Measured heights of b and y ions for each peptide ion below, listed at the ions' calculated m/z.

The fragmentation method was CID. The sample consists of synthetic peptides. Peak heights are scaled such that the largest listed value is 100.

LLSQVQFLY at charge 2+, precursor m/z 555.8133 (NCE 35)
182.081 ... 30 y1
227.175 ... 5 b2
295.165 ... 16 y2
314.207 ... 1 b3
442.234 ... 77 y3
442.266 ... 77 b4
541.334 ... 45 b5
570.292 ... 38 y4
669.361 ... 100 y5
669.393 ... 100 b6
797.419 ... 1 y6
816.461 ... 22 b7
884.451 ... 6 y7
929.545 ... 83 b8
997.535 ... 1 y8

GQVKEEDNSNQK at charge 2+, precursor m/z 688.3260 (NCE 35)
275.171 ... 2 y2
285.156 ... 6 b3
336.172 ... 1 b6^2
353.162 ... 1 y6^2
389.214 ... 3 y3
393.685 ... 1 b7^2
413.251 ... 4 b4
417.683 ... 1 y7^2
450.707 ... 2 b8^2
476.246 ... 6 y4
494.223 ... 1 b9^2
542.293 ... 8 b5
546.252 ... 13 y9^2
551.244 ... 4 b10^2
590.289 ... 37 y5
595.786 ... 36 y10^2
615.273 ... 3 b11^2
659.815 ... 7 y11^2
671.336 ... 100 b6
705.316 ... 6 y6
786.363 ... 29 b7
834.359 ... 15 y7
900.406 ... 2 b8
963.401 ... 32 y8
987.438 ... 18 b9
1091.496 ... 14 y9
1101.481 ... 7 b10
1190.565 ... 4 y10
1229.539 ... 11 b11

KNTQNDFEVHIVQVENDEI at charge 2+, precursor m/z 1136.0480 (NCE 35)
344.193 ... 1 b3
376.171 ... 1 y3
472.251 ... 4 b4
490.214 ... 3 y4
586.294 ... 6 b5
598.301 ... 3 y10^2
607.283 ... 3 b10^2
619.257 ... 12 y5
663.826 ... 3 b11^2
701.321 ... 31 b6
712.357 ... 1 y12^2
713.360 ... 6 b12^2
718.325 ... 11 y6
777.389 ... 14 b13^2
826.923 ... 21 b14^2
843.404 ... 1 y14^2
846.384 ... 19 y7
848.390 ... 10 b7
891.444 ... 28 b15^2
900.426 ... 2 y15^2
945.452 ... 25 y8
948.466 ... 25 b16^2
964.455 ... 1 y16^2
977.432 ... 24 b8
1005.979 ... 100 b17^2
1014.979 ... 3 y17^2
1058.536 ... 14 y9
1070.501 ... 71 b18^2
1076.501 ... 48 b9
1195.595 ... 57 y10
1213.560 ... 34 b10
1294.664 ... 22 y11
1326.644 ... 73 b11
1423.706 ... 10 y12
1425.712 ... 70 b12
1553.771 ... 26 b13
1570.775 ... 27 y13
1652.839 ... 22 b14
1685.802 ... 5 y14
1781.882 ... 3 b15
1799.845 ... 4 y15
1895.925 ... 1 b16
1927.903 ... 1 y16

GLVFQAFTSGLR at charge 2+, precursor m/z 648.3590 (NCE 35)
270.181 ... 27 b3
288.203 ... 9 y2
345.224 ... 49 y3
376.208 ... 1 y7^2
417.250 ... 18 b4
432.257 ... 58 y4
440.238 ... 4 y8^2
513.772 ... 58 y9^2
533.304 ... 66 y5
545.308 ... 37 b5
563.306 ... 49 y10^2
616.345 ... 60 b6
619.848 ... 2 y11^2
680.373 ... 85 y6
751.410 ... 100 y7
763.414 ... 38 b7
864.461 ... 32 b8
879.468 ... 67 y8
951.493 ... 36 b9
1008.515 ... 8 b10
1026.537 ... 71 y9
1121.599 ... 18 b11
1125.605 ... 7 y10

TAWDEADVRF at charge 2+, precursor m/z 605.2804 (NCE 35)
173.092 ... 1 b2
304.164 ... 1 y5^2
322.187 ... 21 y2
359.171 ... 8 b3
421.256 ... 38 y3
426.198 ... 1 y7^2
474.198 ... 9 b4
519.238 ... 100 y8^2
522.741 ... 62 b9^2
536.283 ... 16 y4
554.757 ... 2 y9^2
607.320 ... 1 y5
674.278 ... 5 b6
736.362 ... 19 y6
789.305 ... 11 b7
851.389 ... 32 y7
888.373 ... 10 b8
1037.469 ... 27 y8
1044.474 ... 4 b9
1108.506 ... 1 y9

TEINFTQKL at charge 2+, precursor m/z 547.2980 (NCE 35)
231.098 ... 62 b2
245.155 ... 1 y4^2
260.197 ... 14 y2
344.182 ... 21 b3
388.255 ... 9 y3
432.253 ... 17 y7^2
458.225 ... 11 b4
481.751 ... 38 b8^2
489.303 ... 31 y4
496.774 ... 3 y8^2
605.293 ... 27 b5
636.372 ... 20 y5
706.341 ... 7 b6
750.414 ... 68 y6
834.399 ... 27 b7
863.499 ... 100 y7
962.494 ... 16 b8
992.541 ... 1 y8

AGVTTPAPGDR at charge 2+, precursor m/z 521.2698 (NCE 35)
175.119 ... 1 y1
228.134 ... 3 b3
258.132 ... 1 y5^2
290.146 ... 1 y2
306.659 ... 3 y6^2
329.182 ... 5 b4
347.167 ... 1 y3
357.182 ... 1 y7^2
407.706 ... 2 y8^2
430.230 ... 27 b5
444.220 ... 10 y4
457.241 ... 1 y9^2
485.751 ... 1 y10^2
515.257 ... 1 y5
527.282 ... 1 b6
598.320 ... 5 b7
612.310 ... 100 y6
695.372 ... 1 b8
713.358 ... 15 y7
752.394 ... 1 b9
814.405 ... 12 y8
867.421 ... 1 b10
913.474 ... 1 y9
970.495 ... 1 y10

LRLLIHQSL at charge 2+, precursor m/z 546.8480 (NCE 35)
219.134 ... 1 y2
270.192 ... 1 b2
299.171 ... 1 y5^2
305.226 ... 1 b5^2
347.193 ... 4 y3
373.755 ... 7 b6^2
383.277 ... 2 b3
412.255 ... 1 y7^2
437.785 ... 40 b7^2
481.301 ... 100 b8^2
484.251 ... 11 y4
490.306 ... 12 y8^2
496.361 ... 4 b4
597.336 ... 2 y5
609.445 ... 16 b5
710.420 ... 1 y6
746.504 ... 21 b6
823.504 ... 2 y7
874.562 ... 1 b7
961.594 ... 3 b8
979.605 ... 1 y8

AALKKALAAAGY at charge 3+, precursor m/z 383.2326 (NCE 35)
143.081 ... 1 b2
182.081 ... 10 y1
239.103 ... 6 y2
256.166 ... 1 b3
292.200 ... 1 b6^2
310.140 ... 1 y3
348.742 ... 1 b7^2
419.779 ... 1 b9^2
446.766 ... 1 y9^2
452.214 ... 1 y5
455.298 ... 17 b10^2
483.808 ... 100 b11^2
503.308 ... 2 y10^2
512.355 ... 1 b5
538.827 ... 1 y11^2
565.298 ... 1 y6
583.393 ... 1 b6
636.335 ... 1 y7
696.477 ... 1 b7
767.514 ... 1 b8
838.551 ... 1 b9

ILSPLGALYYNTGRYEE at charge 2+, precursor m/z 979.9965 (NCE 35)
314.207 ... 1 b3
411.260 ... 1 b4
440.166 ... 5 y3
524.344 ... 2 b5
581.366 ... 3 b6
596.267 ... 4 y4
652.403 ... 9 b7
653.289 ... 12 y5
654.299 ... 4 y10^2
718.328 ... 1 y12^2
754.337 ... 8 y6
760.417 ... 5 b14^2
765.487 ... 12 b8
774.870 ... 1 y13^2
823.396 ... 100 y14^2
841.949 ... 6 b15^2
866.912 ... 68 y15^2
868.380 ... 31 y7
906.470 ... 35 b16^2
923.455 ... 3 y16^2
928.550 ... 13 b9
1031.443 ... 24 y8
1091.614 ... 7 b10
1194.506 ... 33 y9
1205.656 ... 3 b11
1306.704 ... 5 b12
1307.590 ... 20 y10
1363.726 ... 1 b13
1378.627 ... 6 y11
1435.649 ... 12 y12
1519.827 ... 10 b14
1548.733 ... 2 y13
1645.786 ... 5 y14
1682.890 ... 3 b15
1732.818 ... 4 y15
1845.902 ... 1 y16

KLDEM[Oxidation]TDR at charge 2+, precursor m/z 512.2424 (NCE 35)
175.119 ... 29 y1
242.186 ... 8 b2
269.618 ... 1 y4^2
290.146 ... 4 y2
334.139 ... 1 y5^2
357.213 ... 31 b3
391.194 ... 9 y3
425.187 ... 3 b7^2
448.195 ... 4 y7^2
486.256 ... 28 b4
538.229 ... 24 y4
633.291 ... 7 b5
667.272 ... 55 y5
734.339 ... 5 b6
782.299 ... 98 y6
849.366 ... 65 b7
895.383 ... 100 y7